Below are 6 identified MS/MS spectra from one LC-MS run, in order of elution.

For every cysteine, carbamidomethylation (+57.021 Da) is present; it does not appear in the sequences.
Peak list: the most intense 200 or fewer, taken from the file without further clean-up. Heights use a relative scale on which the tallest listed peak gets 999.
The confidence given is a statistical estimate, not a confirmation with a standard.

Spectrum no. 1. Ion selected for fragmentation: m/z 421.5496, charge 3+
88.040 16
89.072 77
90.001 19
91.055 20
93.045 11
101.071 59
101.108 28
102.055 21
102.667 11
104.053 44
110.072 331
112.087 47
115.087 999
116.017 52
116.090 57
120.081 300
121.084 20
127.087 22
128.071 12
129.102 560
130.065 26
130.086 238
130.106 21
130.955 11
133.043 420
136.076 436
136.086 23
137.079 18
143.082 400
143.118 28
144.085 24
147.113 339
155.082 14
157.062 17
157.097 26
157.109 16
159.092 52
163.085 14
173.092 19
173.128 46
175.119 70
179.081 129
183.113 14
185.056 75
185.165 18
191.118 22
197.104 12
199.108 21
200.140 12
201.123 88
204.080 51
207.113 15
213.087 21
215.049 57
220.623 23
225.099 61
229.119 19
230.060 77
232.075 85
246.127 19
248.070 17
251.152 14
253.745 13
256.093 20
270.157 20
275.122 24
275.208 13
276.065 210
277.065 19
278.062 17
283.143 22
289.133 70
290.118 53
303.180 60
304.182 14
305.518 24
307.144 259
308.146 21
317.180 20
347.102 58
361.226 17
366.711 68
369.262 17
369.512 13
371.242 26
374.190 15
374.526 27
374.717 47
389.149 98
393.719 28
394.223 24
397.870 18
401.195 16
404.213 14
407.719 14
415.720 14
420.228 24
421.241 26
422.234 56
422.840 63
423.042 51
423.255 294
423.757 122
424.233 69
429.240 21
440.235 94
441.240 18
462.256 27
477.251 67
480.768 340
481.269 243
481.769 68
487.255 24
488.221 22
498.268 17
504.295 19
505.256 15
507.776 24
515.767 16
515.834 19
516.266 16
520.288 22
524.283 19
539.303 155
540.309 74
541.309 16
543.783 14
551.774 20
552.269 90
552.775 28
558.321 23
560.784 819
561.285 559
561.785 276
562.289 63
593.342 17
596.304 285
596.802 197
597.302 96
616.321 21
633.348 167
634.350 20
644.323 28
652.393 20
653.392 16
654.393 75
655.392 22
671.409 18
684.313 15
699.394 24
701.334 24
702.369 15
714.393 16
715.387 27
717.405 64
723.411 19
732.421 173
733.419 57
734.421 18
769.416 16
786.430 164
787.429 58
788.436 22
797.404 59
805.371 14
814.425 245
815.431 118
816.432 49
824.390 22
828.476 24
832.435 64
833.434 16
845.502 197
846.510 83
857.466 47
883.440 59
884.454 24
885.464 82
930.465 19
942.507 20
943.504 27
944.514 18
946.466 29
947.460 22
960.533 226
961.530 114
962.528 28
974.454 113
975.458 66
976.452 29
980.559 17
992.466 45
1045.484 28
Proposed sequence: AACDLVRGLCK
Chance of being right: 99%
Other candidates: -
Source protein: Exportin-2 (CSE1L, P55060) | Species: Homo sapiens | Observed mass: 1261.627 Da
Assigned peaks:
mz,ion
88.040,immonium D
101.108,immonium K
112.087,immonium R-NH3
115.087,a2
116.090,a2 M+1
129.102,y1-H2O
130.086,y1-NH3
130.106,y1-H2O M+1
133.043,immonium C(cam)
143.082,b2
144.085,b2 M+1
147.113,y1
201.123,internal-DL-CO
204.080,internal-AC-CO
229.119,internal-DL
232.075,internal-AC
248.070,internal-CD-CO
276.065,internal-CD
277.065,internal-CD M+1
289.133,y2-H2O
290.118,y2-NH3
307.144,y2
308.146,y2 M+1
317.180,y5^2
347.102,internal-ACD
366.711,y6^2
369.262,internal-LVR
374.190,y9^3
389.149,internal-CDL
397.870,y10^3
423.255,y7^2
423.757,y7^2 M+1
477.251,y4
480.768,y8^2
481.269,y8^2 M+1
481.769,y8^2 M+2
488.221,internal-CDLV
551.774,y9-H2O^2
552.269,y9-NH3^2
552.775,y9-NH3^2 M+1
560.784,y9^2
561.285,y9^2 M+1
561.785,y9^2 M+2
562.289,y9^2 M+3
596.304,y10^2
596.802,y10^2 M+1
597.302,y10^2 M+2
616.321,y5-NH3
633.348,y5
634.350,y5 M+1
715.387,y6-NH3
732.421,y6
733.419,y6 M+1
734.421,y6 M+2
828.476,y7-NH3
845.502,y7
846.510,y7 M+1
943.504,y8-NH3
944.514,y8-NH3 M+1
960.533,y8
961.530,y8 M+1
962.528,y8 M+2

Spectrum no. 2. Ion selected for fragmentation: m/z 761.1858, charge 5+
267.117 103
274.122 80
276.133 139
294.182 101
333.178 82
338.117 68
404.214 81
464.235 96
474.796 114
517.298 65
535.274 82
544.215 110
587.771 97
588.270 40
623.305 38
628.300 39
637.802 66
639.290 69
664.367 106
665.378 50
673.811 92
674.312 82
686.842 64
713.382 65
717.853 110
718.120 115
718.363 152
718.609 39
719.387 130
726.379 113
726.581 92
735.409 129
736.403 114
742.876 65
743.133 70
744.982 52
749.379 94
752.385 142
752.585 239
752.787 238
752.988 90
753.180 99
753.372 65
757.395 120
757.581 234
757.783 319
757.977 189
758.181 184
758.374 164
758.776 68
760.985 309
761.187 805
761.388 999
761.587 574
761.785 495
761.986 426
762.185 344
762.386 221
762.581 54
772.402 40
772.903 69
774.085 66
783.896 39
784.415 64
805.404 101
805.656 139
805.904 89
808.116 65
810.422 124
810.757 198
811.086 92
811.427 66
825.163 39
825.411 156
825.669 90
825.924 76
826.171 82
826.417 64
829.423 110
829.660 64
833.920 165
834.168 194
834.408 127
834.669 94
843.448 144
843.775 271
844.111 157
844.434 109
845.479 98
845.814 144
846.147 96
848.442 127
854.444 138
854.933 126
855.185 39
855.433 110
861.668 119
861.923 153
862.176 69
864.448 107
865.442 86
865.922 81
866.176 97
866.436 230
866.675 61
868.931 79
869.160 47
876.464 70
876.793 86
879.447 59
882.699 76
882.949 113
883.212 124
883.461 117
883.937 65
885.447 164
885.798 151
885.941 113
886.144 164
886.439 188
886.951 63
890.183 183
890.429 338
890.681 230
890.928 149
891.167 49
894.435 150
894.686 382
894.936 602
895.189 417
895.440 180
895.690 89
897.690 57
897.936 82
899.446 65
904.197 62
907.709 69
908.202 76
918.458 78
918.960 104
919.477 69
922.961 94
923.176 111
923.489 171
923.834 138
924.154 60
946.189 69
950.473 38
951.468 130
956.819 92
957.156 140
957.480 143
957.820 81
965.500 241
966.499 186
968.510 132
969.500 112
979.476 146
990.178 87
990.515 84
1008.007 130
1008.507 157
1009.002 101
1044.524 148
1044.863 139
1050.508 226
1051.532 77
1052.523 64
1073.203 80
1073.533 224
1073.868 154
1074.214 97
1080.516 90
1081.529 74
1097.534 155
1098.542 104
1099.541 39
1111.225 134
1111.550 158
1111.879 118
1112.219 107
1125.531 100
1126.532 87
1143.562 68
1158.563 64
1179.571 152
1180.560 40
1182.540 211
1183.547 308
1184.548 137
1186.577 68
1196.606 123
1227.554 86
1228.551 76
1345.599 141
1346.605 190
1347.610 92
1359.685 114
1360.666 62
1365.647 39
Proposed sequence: LLNENSYVPREAGSQKDENLALYVENQFREFK picked at isotope +1
Chance of being right: 90%
Other candidates: -
Source protein: Transferrin receptor protein 1 (TFRC, P02786) | Species: Homo sapiens | Observed mass: 3800.893 Da (M+1 peak)
Assigned peaks:
mz,ion
294.182,y2
726.379,y5
753.372,b20^3
757.395,precursor-H2O^5
757.581,precursor-NH3^5
757.783,precursor-NH3^5 M+1
757.977,precursor-NH3^5 M+2
758.181,precursor-NH3^5 M+3
760.985,precursor^5
761.187,precursor^5 M+1
761.388,precursor^5 M+2
761.587,precursor^5 M+3
772.402,y12^2
772.903,y12^2 M+1
829.423,y21^3
834.408,b7
854.444,y6
885.447,b16-NH3^2
885.941,b16-NH3^2 M+1
886.439,b16-NH3^2 M+2
950.473,y15^2
951.468,b17^2
956.819,y24^3
957.156,y24^3 M+1
968.510,y7
1008.007,y16^2
1008.507,y16^2 M+1
1009.002,y16^2 M+2
1073.203,y27^3
1073.533,y27^3 M+1
1073.868,y27^3 M+2
1080.516,y8-NH3
1081.529,y8-NH3 M+1
1097.534,y8
1098.542,y8 M+1
1099.541,y8 M+2
1111.225,y28^3
1111.550,y28^3 M+1
1111.879,y28^3 M+2
1112.219,y28^3 M+3
1179.571,y19^2
1196.606,y9
1359.685,y10

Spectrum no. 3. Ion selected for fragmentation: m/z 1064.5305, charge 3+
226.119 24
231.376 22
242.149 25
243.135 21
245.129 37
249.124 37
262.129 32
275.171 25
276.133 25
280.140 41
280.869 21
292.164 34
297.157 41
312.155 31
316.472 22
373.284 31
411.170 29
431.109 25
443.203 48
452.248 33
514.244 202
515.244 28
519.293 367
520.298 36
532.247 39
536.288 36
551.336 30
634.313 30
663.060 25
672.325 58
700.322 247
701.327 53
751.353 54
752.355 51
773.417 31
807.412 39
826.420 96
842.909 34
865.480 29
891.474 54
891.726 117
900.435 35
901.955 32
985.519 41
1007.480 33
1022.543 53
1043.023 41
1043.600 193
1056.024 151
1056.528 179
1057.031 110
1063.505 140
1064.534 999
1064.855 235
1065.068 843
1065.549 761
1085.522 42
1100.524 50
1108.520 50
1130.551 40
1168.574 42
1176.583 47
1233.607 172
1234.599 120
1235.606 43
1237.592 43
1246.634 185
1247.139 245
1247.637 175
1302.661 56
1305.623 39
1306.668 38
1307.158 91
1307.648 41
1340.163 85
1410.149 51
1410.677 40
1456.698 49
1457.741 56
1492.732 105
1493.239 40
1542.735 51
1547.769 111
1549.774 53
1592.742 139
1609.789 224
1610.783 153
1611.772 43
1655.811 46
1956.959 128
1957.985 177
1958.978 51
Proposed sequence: HAAYAWPFYKPVDVEALGLHDYCDIIK
Chance of being right: 90%
Other candidates: -
Source protein: Bromodomain-containing protein 4 (BRD4, O60885) | Species: Homo sapiens | Observed mass: 3190.570 Da
Assigned peaks:
mz,ion
242.149,internal-ALG
262.129,b3-H2O
280.140,b3
312.155,internal-PVD
373.284,y3
443.203,b4
514.244,b5
515.244,b5 M+1
532.247,y8^2
536.288,internal-PFYK
672.325,a6
700.322,b6
701.327,b6 M+1
1043.023,y18^2
1056.024,b19-H2O^2
1056.528,b19-H2O^2 M+1
1057.031,b19-H2O^2 M+2
1064.534,precursor^3
1176.583,y9
1233.607,y10
1246.634,y21^2
1247.139,y21^2 M+1
1247.637,y21^2 M+2
1410.149,b24^2
1456.698,y24^2
1956.959,y17

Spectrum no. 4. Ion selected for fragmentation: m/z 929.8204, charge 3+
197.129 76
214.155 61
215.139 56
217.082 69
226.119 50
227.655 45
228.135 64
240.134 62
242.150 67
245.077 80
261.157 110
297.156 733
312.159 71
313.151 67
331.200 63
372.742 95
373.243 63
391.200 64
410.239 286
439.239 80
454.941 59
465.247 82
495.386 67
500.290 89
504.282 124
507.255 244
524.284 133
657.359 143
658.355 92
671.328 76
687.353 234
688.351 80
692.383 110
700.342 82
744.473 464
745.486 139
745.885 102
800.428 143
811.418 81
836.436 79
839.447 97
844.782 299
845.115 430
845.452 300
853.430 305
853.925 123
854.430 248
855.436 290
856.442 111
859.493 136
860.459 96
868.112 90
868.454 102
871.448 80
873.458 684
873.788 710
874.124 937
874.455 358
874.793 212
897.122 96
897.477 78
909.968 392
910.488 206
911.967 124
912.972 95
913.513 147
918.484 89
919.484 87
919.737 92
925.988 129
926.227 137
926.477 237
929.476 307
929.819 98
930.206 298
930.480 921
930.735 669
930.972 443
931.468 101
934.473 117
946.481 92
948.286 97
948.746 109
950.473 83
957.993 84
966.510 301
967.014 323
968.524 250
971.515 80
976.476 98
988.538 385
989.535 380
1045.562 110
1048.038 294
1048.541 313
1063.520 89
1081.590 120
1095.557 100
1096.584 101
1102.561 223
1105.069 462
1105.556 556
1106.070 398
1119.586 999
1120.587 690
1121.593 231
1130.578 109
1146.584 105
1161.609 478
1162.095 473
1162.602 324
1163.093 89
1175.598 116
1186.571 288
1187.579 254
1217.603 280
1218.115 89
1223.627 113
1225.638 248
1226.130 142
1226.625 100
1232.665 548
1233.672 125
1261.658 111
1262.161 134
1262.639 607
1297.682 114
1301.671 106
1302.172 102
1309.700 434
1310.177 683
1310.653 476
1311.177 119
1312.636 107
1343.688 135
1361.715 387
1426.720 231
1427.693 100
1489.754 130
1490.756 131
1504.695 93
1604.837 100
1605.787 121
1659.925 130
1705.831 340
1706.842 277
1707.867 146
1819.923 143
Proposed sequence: PAPAQLNYLLTDEQIMEDLRTLNK picked at isotope +1
Chance of being right: 90%
Other candidates: -
Source protein: Sin3 histone deacetylase corepressor complex component SDS3 (SUDS3, Q9H7L9) | Species: Homo sapiens | Observed mass: 2786.439 Da (M+1 peak)
Assigned peaks:
mz,ion
240.134,internal-APA
261.157,y2
297.156,internal-PAQ
372.742,y6^2
373.243,y6^2 M+1
391.200,internal-LNY
410.239,internal-PAQL
465.247,b5
504.282,internal-LNYL
524.284,internal-PAQLN
692.383,b7
744.473,y6
853.430,y14^2
853.925,y14^2 M+1
854.430,y14^2 M+2
855.436,b8
856.442,b8 M+1
859.493,y7
873.458,y22^3
873.788,y22^3 M+1
874.124,y22^3 M+2
874.455,y22^3 M+3
909.968,y15^2
957.993,y16-NH3^2
966.510,y16^2
967.014,y16^2 M+1
968.524,b9
971.515,y8-NH3
988.538,y8
989.535,y8 M+1
1048.038,y17^2
1048.541,y17^2 M+1
1081.590,b10
1102.561,y9-NH3
1105.069,y18^2
1119.586,y9
1120.587,y9 M+1
1121.593,y9 M+2
1161.609,y19^2
1225.638,y20^2
1226.130,y20^2 M+1
1226.625,y20^2 M+2
1232.665,y10
1233.672,y10 M+1
1297.682,b12
1309.700,y22^2
1343.688,y11-NH3
1426.720,b13
1489.754,y12
1490.756,y12 M+1
1705.831,y14
1706.842,y14 M+1

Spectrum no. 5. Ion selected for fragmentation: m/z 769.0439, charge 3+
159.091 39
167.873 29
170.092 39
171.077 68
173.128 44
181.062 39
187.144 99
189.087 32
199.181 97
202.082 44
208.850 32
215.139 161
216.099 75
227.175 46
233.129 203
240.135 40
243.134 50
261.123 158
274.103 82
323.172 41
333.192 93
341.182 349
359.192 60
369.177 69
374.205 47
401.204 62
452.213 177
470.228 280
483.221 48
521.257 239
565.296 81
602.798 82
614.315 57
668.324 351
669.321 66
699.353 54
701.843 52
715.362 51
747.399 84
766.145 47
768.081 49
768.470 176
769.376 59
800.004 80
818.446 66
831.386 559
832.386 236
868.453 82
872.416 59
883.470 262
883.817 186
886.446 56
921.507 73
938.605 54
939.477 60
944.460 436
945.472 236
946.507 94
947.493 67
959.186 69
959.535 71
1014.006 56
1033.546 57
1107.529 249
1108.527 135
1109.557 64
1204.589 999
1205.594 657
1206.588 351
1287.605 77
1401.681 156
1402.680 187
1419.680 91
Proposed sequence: ESGITIEGVNTPYLYFGMWK
Chance of being right: 90%
Other candidates: -
Source protein: Lysine-specific demethylase 4A (KDM4A, O75164) | Species: Homo sapiens | Observed mass: 2304.110 Da
Assigned peaks:
mz,ion
159.091,immonium W
187.144,internal-IT-CO
189.087,a2
215.139,internal-IT
216.099,internal-NT
233.129,internal-PY-CO
243.134,internal-IE
261.123,internal-PY
274.103,b3
333.192,y2
359.192,internal-SGIT
369.177,b4-H2O
374.205,internal-PYL
401.204,internal-TIEG
470.228,b5-H2O
521.257,y4
602.798,y9^2
668.324,y5
831.386,y6
832.386,y6 M+1
868.453,b9-H2O
886.446,b9
944.460,y7
945.472,y7 M+1
1107.529,y8
1108.527,y8 M+1
1204.589,y9
1205.594,y9 M+1
1206.588,y9 M+2
1401.681,y11-H2O
1402.680,y11-H2O M+1
1419.680,y11

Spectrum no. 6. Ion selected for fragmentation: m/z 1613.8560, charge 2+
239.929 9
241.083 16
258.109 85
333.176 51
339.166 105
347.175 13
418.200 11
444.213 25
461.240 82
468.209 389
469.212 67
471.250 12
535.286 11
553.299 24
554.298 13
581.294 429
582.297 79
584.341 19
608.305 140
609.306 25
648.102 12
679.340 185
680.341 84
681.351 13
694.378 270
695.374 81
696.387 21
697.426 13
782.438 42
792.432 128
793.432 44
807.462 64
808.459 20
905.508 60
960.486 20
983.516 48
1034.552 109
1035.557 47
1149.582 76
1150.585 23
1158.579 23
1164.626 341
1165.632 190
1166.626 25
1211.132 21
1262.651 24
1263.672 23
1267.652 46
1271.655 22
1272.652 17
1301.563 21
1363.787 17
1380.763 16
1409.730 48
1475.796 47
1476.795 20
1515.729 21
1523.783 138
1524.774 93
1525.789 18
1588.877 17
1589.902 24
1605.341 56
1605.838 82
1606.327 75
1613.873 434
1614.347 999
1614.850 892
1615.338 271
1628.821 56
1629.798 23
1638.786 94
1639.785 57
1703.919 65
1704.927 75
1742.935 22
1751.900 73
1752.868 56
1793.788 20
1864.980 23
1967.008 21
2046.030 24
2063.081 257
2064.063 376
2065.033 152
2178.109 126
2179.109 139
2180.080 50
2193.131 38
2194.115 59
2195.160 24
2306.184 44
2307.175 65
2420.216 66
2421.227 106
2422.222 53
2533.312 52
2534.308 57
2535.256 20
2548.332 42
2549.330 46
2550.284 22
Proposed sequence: [Gln->pyro-Glu]-QVQELIINKDPTLLDNFLDEIIAFQADK
Chance of being right: 99%
Other candidates: -
Source protein: Symplekin (SYMPK, Q92797) | Species: Homo sapiens | Observed mass: 3225.697 Da
Assigned peaks:
mz,ion
258.109,internal-QE
333.176,y3
339.166,b3
444.213,y4-NH3
461.240,y4
468.209,b4
469.212,b4 M+1
553.299,a5
554.298,a5 M+1
581.294,b5
582.297,b5 M+1
608.305,y5
609.306,y5 M+1
679.340,y6
680.341,y6 M+1
694.378,b6
792.432,y7
793.432,y7 M+1
807.462,b7
808.459,b7 M+1
905.508,y8
983.516,y17^2
1034.552,y9
1035.557,y9 M+1
1149.582,y10
1150.585,y10 M+1
1164.626,b10
1165.632,b10 M+1
1166.626,b10 M+2
1262.651,y11
1409.730,y12
1475.796,b13
1476.795,b13 M+1
1523.783,y13
1524.774,y13 M+1
1525.789,y13 M+2
1588.877,b14
1605.341,precursor-NH3^2
1605.838,precursor-NH3^2 M+1
1606.327,precursor-NH3^2 M+2
1638.786,y14
1639.785,y14 M+1
1703.919,b15
1704.927,b15 M+1
1751.900,y15
1864.980,y16
2046.030,y18-NH3
2063.081,y18
2178.109,y19
2179.109,y19 M+1
2193.131,b19
2306.184,y20
2307.175,y20 M+1
2420.216,y21
2421.227,y21 M+1
2422.222,y21 M+2
2533.312,y22
2534.308,y22 M+1
2548.332,b22
2549.330,b22 M+1

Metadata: The sample originates from Homo sapiens. Sample conditions: strain: U2OS; treatment: hydroxyurea; time: 24 h; extract: His10-SUMO-2 conjugate purification (denaturing). Digestion: trypsin. Fragmented by HCD.